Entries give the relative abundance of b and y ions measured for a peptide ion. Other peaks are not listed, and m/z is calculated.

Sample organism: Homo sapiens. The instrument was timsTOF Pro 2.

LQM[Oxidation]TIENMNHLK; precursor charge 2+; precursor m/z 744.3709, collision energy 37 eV
397.26; 234 = y3+
511.30; 531 = y4+
642.34; 680 = y5+
756.38; 531 = y6+
885.42; 999 = y7+
1246.59; 553 = y10+

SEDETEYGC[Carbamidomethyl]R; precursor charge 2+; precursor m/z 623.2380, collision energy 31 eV
332.11; 999 = b3+
392.17; 263 = y3+
461.15; 513 = b4+
555.23; 618 = y4+
562.20; 513 = b5+
684.28; 749 = y5+
691.24; 907 = b6+
785.32; 302 = y6+
914.37; 315 = y7+
1029.39; 276 = y8+

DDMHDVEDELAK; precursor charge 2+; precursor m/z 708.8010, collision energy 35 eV
331.23; 999 = y3+
460.28; 702 = y4+
499.16; 578 = b4+
614.19; 624 = b5+
704.35; 172 = y6+
713.26; 390 = b6+
803.41; 375 = y7+
842.30; 437 = b7+
918.44; 671 = y8+
957.33; 156 = b8+
1055.50; 796 = y9+

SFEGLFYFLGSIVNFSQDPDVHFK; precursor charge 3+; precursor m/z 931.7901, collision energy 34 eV
235.11; 734 = b2+
294.18; 656 = y2+
364.15; 780 = b3+
421.17; 406 = b4+
431.24; 421 = y3+
534.26; 406 = b5+
610.29; 500 = y10++
667.31; 328 = y11++
681.32; 546 = b6+
742.39; 562 = y6+
773.39; 359 = y13++
816.90; 827 = y14++
844.39; 187 = b7+
845.42; 859 = y15++
857.42; 999 = y7+
975.49; 827 = y17++
991.46; 156 = b8+
1057.02; 515 = y18++
1130.56; 172 = y19++
1219.57; 421 = y10+

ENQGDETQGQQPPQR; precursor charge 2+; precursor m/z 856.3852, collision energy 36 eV
372.15; 256 = b3+
400.23; 154 = y3+
497.28; 999 = y4+
544.20; 203 = b5+
625.34; 183 = y5+
673.24; 193 = b6+
753.40; 150 = y6+
774.29; 48 = b7+
810.42; 256 = y7+
902.35; 198 = b8+
938.48; 130 = y8+
1039.53; 101 = y9+